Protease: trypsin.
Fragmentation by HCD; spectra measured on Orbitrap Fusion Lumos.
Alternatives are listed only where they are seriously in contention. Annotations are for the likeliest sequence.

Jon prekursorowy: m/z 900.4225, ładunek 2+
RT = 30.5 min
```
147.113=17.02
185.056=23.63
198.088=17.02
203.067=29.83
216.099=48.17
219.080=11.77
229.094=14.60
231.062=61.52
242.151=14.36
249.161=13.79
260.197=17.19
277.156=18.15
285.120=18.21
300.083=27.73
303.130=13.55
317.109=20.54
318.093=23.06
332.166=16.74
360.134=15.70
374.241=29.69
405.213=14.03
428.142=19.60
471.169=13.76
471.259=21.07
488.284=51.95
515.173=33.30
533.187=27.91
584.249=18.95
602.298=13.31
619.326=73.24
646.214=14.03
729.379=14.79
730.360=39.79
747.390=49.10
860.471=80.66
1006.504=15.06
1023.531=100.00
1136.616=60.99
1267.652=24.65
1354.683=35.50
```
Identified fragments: 147.113 = y1 +K, 260.197 = y2 +L, 374.241 = y3 +N, 488.284 = y4 +N, 619.326 = y5 +M, 747.390 = y6 +Q, 860.471 = y7 +L, 1023.531 = y8 +Y, 1136.616 = y9 +L, 1267.652 = y10 +M, 1354.683 = y11 +S, 231.062 = b2 +DD, 318.093 = b3 +S, 533.187 = b5 +QS, 471.259 = y4-NH3, 602.298 = y5-NH3, 730.360 = y6-NH3, 1006.504 = y8-NH3, 300.083 = b3-H2O, 428.142 = b4-H2O, 515.173 = b5-H2O, 646.214 = b6-H2O, 203.067 = a2, 198.088 = int SQ-H2O, 216.099 = int SQ, 219.080 = int SM, 229.094 = int NN, 242.151 = int LQ, 249.161 = int LY-CO, 277.156 = int LY, 285.120 = int SQS-H2O, 303.130 = int SQS, 332.166 = int SML, 360.134 = int MNN, 405.213 = int YLQ
Call: DDSQSMLYLQMNNLK - 0.99
Theoretical neutral mass: 1798.8230 Da
Matched intensity: 92%
Backbone bonds with an ion: 13 of 14
Order not shown by the fragments: none